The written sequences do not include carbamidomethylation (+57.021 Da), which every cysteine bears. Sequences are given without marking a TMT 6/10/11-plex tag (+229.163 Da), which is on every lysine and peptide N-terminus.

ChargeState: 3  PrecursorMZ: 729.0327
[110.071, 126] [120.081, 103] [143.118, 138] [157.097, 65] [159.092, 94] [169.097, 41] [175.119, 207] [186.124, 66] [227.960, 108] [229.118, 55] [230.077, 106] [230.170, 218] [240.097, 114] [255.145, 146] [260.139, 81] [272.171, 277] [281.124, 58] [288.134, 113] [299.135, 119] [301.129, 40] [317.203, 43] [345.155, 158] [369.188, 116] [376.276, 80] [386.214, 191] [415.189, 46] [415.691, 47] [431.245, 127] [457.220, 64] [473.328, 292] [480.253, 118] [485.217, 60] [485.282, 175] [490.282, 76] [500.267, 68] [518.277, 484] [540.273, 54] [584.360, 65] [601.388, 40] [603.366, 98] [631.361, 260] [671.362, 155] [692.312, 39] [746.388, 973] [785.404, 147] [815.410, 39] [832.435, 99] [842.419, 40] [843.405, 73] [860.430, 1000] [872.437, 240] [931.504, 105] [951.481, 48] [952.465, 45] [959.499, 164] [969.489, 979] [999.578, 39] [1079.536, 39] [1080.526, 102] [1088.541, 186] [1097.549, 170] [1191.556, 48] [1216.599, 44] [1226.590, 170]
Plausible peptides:
- SNSLDNVEQPSNWVNPR [very strong]
Precursor mass error: +0.0 ppm; Share of listed intensity explained: 79%; Bonds covered: 16 of 16; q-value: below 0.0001
Fragment annotation: y1 at 175.12; y2 at 272.17; y3 at 386.21; y4 at 485.28; y5 at 671.36; y6 at 785.40; y7 at 872.44; y8 at 969.49; y9 at 1097.55; y10 at 1226.59; b1 at 317.20; b2 at 431.25; b3 at 518.28; b4 at 631.36; b5 at 746.39; b6 at 860.43; b7 at 959.50; b8 at 1088.54; b9 at 1216.60; y2-NH3 at 255.15; y3-NH3 at 369.19; y8-H2O at 951.48; y8-NH3 at 952.47; y9-H2O at 1079.54; y9-NH3 at 1080.53; y9-H2O²⁺ at 540.27; b3-H2O at 500.27; b6-H2O at 842.42; b6-NH3 at 843.41; a3 at 490.28; a4 at 603.37; a6 at 832.44; a7 at 931.50; int(LD) at 229.12; int(DN) at 230.08; int(PSN-H2O) at 281.12; int(PSN) at 299.14; int(NW) at 301.13; int(PSNW) at 485.22; immonium W at 159.09; cleaved tag at 230.17

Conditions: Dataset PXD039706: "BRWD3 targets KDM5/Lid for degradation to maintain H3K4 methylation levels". The sample analysed here came from Drosophila melanogaster. The sample: material: embryos; time: 18-24 h after egg laying; extract: anti-HA immunoprecipitation; mixed conditions: BRWD3-HA IP and Oregon-R control IP, 3 replicates each. Proteins were digested with trypsin. Instrument and fragmentation method: Orbitrap Fusion, HCD.